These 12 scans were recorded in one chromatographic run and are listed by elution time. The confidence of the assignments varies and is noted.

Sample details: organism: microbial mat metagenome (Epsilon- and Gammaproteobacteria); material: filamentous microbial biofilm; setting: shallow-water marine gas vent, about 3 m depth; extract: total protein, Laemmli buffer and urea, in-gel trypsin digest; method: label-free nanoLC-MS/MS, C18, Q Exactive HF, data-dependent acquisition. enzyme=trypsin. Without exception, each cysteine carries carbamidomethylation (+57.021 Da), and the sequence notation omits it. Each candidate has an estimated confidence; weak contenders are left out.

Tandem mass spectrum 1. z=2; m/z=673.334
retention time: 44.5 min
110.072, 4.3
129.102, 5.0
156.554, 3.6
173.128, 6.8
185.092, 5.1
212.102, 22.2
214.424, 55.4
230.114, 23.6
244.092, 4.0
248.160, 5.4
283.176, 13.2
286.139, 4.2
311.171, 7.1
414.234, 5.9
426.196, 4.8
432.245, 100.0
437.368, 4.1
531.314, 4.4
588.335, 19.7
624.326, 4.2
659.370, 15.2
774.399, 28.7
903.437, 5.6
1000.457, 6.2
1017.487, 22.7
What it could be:
#1 GASINEN(deam)AGVPSTK (prob. 99%)
Cleavages seen: 8 of 13
Explained peaks:
y2 248.160
y4 432.245
y5 531.314
y6 588.335
y7 659.370
y8 774.399
y9 903.437
y10 1017.487
y1-H2O 129.102
y4-H2O 414.234
y10-NH3 1000.457
b4-H2O 311.171
b5-NH3 426.196
internal PS 185.092
internal NE 244.092
internal PST 286.139

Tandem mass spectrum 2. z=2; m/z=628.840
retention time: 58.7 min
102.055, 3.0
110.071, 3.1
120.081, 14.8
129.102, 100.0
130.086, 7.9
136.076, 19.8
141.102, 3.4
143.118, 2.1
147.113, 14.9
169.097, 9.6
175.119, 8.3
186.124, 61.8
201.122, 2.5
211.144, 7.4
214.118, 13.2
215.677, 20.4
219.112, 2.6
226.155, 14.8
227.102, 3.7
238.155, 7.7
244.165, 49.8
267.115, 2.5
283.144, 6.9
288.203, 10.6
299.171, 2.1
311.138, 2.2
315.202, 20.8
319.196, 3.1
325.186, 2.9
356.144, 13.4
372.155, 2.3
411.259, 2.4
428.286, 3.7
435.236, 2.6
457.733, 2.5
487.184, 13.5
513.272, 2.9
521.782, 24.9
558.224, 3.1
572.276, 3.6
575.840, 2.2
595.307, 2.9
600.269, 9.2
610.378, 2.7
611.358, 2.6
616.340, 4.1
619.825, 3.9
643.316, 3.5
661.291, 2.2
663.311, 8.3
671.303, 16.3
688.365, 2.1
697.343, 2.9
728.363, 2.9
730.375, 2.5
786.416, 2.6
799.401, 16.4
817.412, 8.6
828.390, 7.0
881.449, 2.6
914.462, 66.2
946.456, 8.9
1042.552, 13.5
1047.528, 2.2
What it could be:
#1 NVKPEEMIAPK selected as M+1 (prob. 99%)
Cleavages seen: 9 of 10
Explained peaks:
y1 147.113
y2 244.165
y3 315.202
y4 428.286
y6 688.365
y7 817.412
y8 914.462
y8^2 457.733
y9 1042.552
y9^2 521.782
b2 214.118
b6 697.343
b7 828.390
y1-H2O 129.102
y1-NH3 130.086
y2-H2O 226.155
y4-NH3 411.259
y7-H2O 799.401
y9-NH3^2 513.272
b3-NH3 325.186
a2 186.124
parent-NH3^2 619.825
internal AP-CO 141.102
internal AP 169.097
internal PE 227.102
internal PEE 356.144
internal PEEM 487.184
internal PEEMI 600.269
internal PEEMIA 671.303
imm E 102.055

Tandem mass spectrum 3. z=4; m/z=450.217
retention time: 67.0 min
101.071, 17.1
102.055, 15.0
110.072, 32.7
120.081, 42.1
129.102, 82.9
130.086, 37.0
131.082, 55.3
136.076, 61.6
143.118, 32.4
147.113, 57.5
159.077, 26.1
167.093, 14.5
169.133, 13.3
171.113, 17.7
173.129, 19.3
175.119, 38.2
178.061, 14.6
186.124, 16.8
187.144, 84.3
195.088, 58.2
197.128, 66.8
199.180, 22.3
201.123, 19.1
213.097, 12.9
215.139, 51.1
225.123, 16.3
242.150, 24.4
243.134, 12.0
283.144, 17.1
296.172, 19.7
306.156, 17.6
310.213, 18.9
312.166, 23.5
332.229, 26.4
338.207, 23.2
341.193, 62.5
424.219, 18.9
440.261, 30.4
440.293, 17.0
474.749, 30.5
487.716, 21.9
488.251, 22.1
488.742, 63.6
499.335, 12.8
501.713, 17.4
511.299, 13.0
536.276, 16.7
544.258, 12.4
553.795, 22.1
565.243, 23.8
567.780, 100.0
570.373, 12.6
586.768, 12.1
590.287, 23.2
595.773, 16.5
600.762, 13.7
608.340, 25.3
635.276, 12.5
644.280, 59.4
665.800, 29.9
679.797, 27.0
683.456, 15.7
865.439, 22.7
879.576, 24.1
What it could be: no confident match

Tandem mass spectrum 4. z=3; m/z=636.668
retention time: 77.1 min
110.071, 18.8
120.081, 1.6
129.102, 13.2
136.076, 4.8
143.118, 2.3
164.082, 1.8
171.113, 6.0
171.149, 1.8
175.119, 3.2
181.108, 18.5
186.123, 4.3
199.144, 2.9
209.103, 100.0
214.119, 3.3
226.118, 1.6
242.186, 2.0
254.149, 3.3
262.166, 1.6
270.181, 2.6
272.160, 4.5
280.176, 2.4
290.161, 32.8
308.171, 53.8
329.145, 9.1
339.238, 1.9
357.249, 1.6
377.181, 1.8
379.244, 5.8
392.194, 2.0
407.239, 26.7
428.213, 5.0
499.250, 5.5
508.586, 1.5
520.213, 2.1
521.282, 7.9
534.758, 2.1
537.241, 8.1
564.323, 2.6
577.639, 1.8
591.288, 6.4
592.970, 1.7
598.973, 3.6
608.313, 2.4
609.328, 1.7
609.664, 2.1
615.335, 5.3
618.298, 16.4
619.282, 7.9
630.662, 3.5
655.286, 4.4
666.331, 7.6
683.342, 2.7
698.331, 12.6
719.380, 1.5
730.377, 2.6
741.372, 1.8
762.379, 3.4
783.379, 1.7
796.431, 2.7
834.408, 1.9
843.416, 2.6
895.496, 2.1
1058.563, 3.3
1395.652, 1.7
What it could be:
#1 IGTLKPTQ(deam)GLDKGM(ox)FER (prob. 85%)
Cleavages seen: 10 of 16
Explained peaks:
y1 175.119
y3^2 226.118
y5 655.286
y6 783.379
y6^2 392.194
y9^2 534.758
y12 1395.652
y12^2 698.331
y13^2 762.379
y16^3 598.973
b2 171.113
b3 272.160
y5-CH4SO 591.288
y6-CH4SO 719.380
y7-CH4SO 834.408
y12-CH4SO^2 666.331
y13-CH4SO^2 730.377
b3-H2O 254.149
a2 143.118
parent-CH4SO^3 615.335
parent-H2O^3 630.662
imm F 120.081

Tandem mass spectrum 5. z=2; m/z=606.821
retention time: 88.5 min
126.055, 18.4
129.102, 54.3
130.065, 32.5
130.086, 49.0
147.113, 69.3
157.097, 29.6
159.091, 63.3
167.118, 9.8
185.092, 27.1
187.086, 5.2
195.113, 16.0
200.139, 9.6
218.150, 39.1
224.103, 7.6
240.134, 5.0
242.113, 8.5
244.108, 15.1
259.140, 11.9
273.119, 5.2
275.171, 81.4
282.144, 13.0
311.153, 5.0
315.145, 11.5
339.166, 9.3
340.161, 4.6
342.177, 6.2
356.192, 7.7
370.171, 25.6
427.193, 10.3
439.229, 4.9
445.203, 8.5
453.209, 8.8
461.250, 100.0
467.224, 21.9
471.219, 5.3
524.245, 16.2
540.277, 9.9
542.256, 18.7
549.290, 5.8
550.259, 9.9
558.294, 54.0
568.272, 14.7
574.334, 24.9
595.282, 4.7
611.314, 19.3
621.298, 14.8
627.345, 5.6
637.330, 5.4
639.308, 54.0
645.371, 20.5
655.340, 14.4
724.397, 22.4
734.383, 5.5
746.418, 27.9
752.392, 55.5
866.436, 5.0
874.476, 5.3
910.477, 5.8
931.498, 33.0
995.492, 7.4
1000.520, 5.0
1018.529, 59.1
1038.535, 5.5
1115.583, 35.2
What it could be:
#1 PPSGQTAIWGAK (prob. 99%)
Cleavages seen: 11 of 11
Explained peaks:
y1 147.113
y2 218.150
y3 275.171
y4 461.250
y5 574.334
y6 645.371
y7 746.418
y8 874.476
y9 931.498
y10 1018.529
y11 1115.583
y11^2 558.294
b2 195.113
b3 282.144
b4 339.166
b5 467.224
b6 568.272
b7 639.308
b8 752.392
b10 995.492
y1-H2O 129.102
y1-NH3 130.086
y2-H2O 200.139
y10-H2O 1000.520
y11-H2O^2 549.290
b6-H2O 550.259
b7-H2O 621.298
b8-H2O 734.383
a2 167.118
a5 439.229
a6 540.277
a7 611.314
a8 724.397
internal PS-CO 157.097
internal PS 185.092
internal PSG-H2O 224.103
internal PSG 242.113
internal WG 244.108
internal SGQ 273.119
internal WGA 315.145
internal PSGQ 370.171
internal PSGQT 471.219
internal PSGQTA 542.256
imm W 159.091

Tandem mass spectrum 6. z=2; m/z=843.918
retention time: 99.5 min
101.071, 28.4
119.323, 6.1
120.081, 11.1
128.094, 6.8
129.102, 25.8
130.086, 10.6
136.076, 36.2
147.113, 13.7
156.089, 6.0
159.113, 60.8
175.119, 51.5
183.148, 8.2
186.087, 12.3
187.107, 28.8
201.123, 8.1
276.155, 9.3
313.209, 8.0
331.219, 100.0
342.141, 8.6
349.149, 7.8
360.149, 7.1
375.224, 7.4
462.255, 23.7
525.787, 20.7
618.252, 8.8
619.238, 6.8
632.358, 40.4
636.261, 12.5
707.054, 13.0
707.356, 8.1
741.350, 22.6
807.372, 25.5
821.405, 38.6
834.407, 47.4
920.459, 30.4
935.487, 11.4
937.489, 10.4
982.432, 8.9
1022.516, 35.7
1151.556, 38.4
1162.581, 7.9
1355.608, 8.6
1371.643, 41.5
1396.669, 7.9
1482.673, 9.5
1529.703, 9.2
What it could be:
#1 SVQGYESTAMGLSVEK selected as M+1 (prob. 90%)
Cleavages seen: 10 of 15
Explained peaks:
y1 147.113
y2 276.155
y3 375.224
y4 462.255
y6 632.358
y9 935.487
y10 1022.516
y11 1151.556
y13 1371.643
b2 187.107
y1-H2O 129.102
y1-NH3 130.086
y14-NH3 1482.673
y14-H2O^2 741.350
a2 159.113
parent-H2O^2 834.407
internal QG 186.087
internal LS 201.123
internal QGY 349.149
imm Q 101.071
imm Y 136.076

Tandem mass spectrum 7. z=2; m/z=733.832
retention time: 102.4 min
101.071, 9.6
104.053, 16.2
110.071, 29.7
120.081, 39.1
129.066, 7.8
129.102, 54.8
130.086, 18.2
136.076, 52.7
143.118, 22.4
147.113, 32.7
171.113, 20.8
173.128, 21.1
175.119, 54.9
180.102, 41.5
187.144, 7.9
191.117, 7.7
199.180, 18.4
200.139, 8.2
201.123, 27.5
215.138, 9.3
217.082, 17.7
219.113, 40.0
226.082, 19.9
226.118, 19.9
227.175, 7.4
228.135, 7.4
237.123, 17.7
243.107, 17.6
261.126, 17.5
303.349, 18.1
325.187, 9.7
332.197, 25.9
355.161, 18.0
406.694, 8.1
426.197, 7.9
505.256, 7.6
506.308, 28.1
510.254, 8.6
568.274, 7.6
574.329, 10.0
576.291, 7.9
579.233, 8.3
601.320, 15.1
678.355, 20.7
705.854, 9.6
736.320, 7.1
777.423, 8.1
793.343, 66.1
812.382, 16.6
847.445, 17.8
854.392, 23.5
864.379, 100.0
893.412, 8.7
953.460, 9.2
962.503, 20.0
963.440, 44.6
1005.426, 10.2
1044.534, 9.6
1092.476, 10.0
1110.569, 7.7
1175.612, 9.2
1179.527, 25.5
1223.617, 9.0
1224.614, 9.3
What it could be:
#1 GVMSEVAGCAMAGAR (prob. 99%)
Cleavages seen: 9 of 14
Explained peaks:
y1 175.119
y5 505.256
y6 576.291
y7 736.320
y8 793.343
y9 864.379
y10 963.440
y11 1092.476
y12 1179.527
a2 129.102
internal VAG 228.135
imm M 104.053

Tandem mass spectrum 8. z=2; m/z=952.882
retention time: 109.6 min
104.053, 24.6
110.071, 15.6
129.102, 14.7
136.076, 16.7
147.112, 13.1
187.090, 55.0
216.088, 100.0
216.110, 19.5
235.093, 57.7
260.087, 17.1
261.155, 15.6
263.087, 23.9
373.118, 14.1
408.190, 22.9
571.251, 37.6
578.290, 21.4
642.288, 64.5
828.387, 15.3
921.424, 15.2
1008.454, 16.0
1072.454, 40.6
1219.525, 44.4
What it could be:
#1 MMDGSYFDESVAYM(ox)NK selected as M+1 (prob. 99%)
Cleavages seen: 9 of 15
Explained peaks:
y1 147.112
y2 261.155
y3 408.190
y4 571.251
y5 642.288
y7 828.387
y9 1072.454
y10 1219.525
b2 263.087
y1-H2O 129.102
y5-CH4SO 578.290
y9-CH4SO 1008.454
a2 235.093
internal DGS 260.087
imm M 104.053
imm Y 136.076

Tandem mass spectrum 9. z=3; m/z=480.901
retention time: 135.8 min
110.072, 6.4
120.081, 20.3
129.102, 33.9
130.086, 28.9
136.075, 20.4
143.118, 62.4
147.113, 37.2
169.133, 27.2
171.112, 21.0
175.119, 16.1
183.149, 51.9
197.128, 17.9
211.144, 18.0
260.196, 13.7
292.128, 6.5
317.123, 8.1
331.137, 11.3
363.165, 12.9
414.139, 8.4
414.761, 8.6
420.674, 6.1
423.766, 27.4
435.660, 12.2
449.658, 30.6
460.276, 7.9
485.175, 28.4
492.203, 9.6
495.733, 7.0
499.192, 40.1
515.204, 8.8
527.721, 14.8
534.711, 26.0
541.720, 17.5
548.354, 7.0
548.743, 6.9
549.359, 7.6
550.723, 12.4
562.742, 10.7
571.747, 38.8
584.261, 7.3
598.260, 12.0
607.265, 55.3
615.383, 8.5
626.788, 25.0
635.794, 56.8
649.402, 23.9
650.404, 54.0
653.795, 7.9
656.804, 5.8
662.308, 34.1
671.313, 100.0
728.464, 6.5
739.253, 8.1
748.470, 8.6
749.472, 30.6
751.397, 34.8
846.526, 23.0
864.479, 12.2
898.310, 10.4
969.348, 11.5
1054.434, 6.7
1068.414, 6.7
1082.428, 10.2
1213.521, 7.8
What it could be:
#1 VAGGMSMPVEAILK with a calcium ion in place of two protons (+37.947 Da); the site is not settled (prob. 40%)
Explained peaks:
y1 147.113
y2 260.196
y12^2 635.794
y13^2 671.313
b2 171.112
b11 1068.414
y1-H2O 129.102
y1-NH3 130.086
y12-H2O^2 626.788
y13-H2O^2 662.308
a2 143.118

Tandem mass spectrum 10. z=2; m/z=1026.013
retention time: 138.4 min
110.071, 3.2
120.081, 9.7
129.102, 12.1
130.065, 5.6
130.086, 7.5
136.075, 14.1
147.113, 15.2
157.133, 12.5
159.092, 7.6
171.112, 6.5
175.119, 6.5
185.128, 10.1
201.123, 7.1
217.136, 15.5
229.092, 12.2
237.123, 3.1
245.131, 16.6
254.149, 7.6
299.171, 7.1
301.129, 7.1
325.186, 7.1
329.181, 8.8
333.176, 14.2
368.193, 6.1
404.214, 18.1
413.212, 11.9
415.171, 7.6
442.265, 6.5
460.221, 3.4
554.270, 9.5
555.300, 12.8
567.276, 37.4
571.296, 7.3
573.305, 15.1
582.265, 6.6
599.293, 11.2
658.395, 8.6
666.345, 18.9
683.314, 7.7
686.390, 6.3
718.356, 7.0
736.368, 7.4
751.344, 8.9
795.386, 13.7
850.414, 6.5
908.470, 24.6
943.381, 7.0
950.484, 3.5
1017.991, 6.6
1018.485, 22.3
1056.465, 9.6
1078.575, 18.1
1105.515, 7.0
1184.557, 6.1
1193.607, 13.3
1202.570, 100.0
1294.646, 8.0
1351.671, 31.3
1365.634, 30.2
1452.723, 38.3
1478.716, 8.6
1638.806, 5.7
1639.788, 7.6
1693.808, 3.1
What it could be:
#1 MLIGSALYPSPANM(ox)ED(me)AIK (prob. 70%)
#2 MLIGSALYPSPANM(ox)E(me)DAIK (prob. 15%)
Localization is not certain.
Explained peaks for the first candidate:
y1 147.113
y9 1018.485
y10 1105.515
y11 1202.570
y12 1365.634
y12^2 683.314
y13 1478.716
y16 1693.808
b2 245.131
b6 573.305
b7 686.390
y1-H2O 129.102
y1-NH3 130.086
y4-H2O 442.265
y11-H2O 1184.557
b6-H2O 555.300
a2 217.136
a7 658.395
internal IGSA 329.181
imm Y 136.075

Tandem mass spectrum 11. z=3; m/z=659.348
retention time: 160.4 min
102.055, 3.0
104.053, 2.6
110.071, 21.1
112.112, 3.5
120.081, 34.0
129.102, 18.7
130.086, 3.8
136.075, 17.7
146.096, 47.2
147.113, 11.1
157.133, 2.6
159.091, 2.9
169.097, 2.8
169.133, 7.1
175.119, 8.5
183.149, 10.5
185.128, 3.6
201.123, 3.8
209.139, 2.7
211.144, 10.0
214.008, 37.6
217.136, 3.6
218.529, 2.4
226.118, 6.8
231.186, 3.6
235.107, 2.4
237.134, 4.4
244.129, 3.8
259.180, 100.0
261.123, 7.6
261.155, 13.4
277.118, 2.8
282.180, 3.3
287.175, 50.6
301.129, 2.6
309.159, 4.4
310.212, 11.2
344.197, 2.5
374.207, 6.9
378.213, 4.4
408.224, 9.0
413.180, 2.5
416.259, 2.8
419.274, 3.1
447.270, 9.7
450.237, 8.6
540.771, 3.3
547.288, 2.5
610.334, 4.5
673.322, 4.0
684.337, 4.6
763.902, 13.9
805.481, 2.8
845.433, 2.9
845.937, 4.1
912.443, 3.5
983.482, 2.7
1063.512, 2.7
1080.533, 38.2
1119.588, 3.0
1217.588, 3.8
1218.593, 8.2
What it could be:
#1 (+26)-LFYPIVHPALDFEFNK (prob. 90%)
Cleavages seen: 11 of 15
Explained peaks:
y1 147.113
y2 261.155
y3 408.224
y5 684.337
y7 912.443
y8 983.482
y9 1080.533
y9^2 540.771
y10 1217.588
y13^2 763.902
y14^2 845.433
b2 287.175
b3 450.237
b4 547.288
y1-H2O 129.102
y1-NH3 130.086
y2-NH3 244.129
y9-NH3 1063.512
a1 112.112
a2 259.180
internal AL-CO 157.133
internal PA 169.097
internal PI-CO 183.149
internal AL 185.128
internal VH-CO 209.139
internal PI 211.144
internal VH 237.134
internal YP 261.123
internal FE 277.118
internal PAL 282.180
internal PIV 310.212
internal YPI 374.207
internal PIVH 447.270
internal PALDFE 673.322
imm E 102.055
imm H 110.071
imm F 120.081
imm Y 136.075
y14^2 isotope 845.937

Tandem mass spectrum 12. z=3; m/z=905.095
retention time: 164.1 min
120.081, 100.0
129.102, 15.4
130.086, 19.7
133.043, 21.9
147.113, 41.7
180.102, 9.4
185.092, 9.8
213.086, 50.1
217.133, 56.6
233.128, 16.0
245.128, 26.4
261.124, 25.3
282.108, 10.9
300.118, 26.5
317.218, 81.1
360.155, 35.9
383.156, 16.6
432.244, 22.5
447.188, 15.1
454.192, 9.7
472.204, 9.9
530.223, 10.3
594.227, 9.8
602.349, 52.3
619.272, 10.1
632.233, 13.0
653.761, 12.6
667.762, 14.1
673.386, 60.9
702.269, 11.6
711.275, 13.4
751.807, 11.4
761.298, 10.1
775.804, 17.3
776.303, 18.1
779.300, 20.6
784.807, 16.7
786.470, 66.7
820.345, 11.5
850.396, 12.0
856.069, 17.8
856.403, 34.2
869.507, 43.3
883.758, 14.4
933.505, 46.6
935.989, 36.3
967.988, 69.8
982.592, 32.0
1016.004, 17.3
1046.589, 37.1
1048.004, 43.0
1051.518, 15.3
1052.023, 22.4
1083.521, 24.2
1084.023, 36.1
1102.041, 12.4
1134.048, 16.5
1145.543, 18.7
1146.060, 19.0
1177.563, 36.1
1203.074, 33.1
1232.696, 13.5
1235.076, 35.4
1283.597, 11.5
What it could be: none found